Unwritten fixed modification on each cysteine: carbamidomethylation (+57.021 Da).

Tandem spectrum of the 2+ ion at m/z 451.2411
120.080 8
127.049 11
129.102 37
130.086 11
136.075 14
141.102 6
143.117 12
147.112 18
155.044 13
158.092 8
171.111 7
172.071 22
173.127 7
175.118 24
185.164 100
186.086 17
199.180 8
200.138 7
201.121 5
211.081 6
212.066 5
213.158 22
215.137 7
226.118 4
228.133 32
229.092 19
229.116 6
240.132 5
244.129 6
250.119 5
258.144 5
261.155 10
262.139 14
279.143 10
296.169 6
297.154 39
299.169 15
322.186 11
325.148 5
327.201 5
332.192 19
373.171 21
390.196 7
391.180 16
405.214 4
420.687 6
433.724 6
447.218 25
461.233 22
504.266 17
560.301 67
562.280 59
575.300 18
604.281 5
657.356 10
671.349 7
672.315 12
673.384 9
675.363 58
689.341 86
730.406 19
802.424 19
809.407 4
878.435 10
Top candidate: GNGILDANK, 0.99
Modifications: none; Bonds covered: 7 of 8; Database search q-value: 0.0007; Taxon: Caenorhabditis elegans; Neutral mass: 900.468 Da; Order not fixed by the main ion series: G1-N2
Fragment annotation: 147.112 = y1; 261.155 = y2; 332.192 = y3; 447.218 = y4; 560.301 = y5; 673.384 = y6; 730.406 = y7; 172.071 = b2; 229.092 = b3; 129.102 = y1-H2O; 130.086 = y1-NH3; 244.129 = y2-NH3; 155.044 = b2-NH3; 211.081 = b3-H2O; 212.066 = b3-NH3; 325.148 = b4-NH3

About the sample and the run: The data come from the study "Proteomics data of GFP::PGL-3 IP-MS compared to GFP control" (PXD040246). The sample under study is from Caenorhabditis elegans. The sample: material: embryos; treatment: heat stress (26 °C); extract: GFP-Trap immunoprecipitation. For digestion, trypsin was used. Tandem mass spectra were obtained on Orbitrap Exploris 480 by means of HCD fragmentation.